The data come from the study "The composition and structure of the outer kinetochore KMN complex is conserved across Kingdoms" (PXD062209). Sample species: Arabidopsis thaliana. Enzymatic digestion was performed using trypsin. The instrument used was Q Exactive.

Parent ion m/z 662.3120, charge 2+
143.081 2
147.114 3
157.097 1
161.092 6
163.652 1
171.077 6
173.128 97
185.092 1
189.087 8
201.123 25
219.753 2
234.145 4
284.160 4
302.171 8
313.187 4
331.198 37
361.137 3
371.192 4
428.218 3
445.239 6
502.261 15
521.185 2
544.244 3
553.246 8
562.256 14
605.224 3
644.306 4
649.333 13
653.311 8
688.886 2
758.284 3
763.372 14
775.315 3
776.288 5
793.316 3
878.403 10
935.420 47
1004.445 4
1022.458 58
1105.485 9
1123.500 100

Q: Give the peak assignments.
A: 147.114 [y1] | 157.097 [int(PS-CO)] | 161.092 [int(TS-CO)] | 171.077 [int(TS-H2O)] | 173.128 [a2] | 185.092 [int(PS)] | 189.087 [int(TS)] | 201.123 [b2] | 234.145 [y2] | 284.160 [b3-H2O] | 302.171 [b3] | 313.187 [y3-H2O] | 331.198 [y3] | 361.137 [int(TSGD)] | 371.192 [b4-H2O] | 428.218 [b5-H2O] | 445.239 [y4] | 502.261 [y5] | 553.246 [y11-H2O^2] | 562.256 [y11^2] | 649.333 [y6] | 653.311 [precursor-H2O^2] | 763.372 [y7] | 878.403 [y8] | 935.420 [y9] | 1004.445 [y10-H2O] | 1022.458 [y10] | 1105.485 [y11-H2O] | 1123.500 [y11]

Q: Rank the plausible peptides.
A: SITSGDNFGNPSK (99%)

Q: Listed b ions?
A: b2 and b3.

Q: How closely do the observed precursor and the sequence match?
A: The m/z should be 662.3124 in theory, so the error is -0.6 ppm.

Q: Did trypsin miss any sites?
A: None present.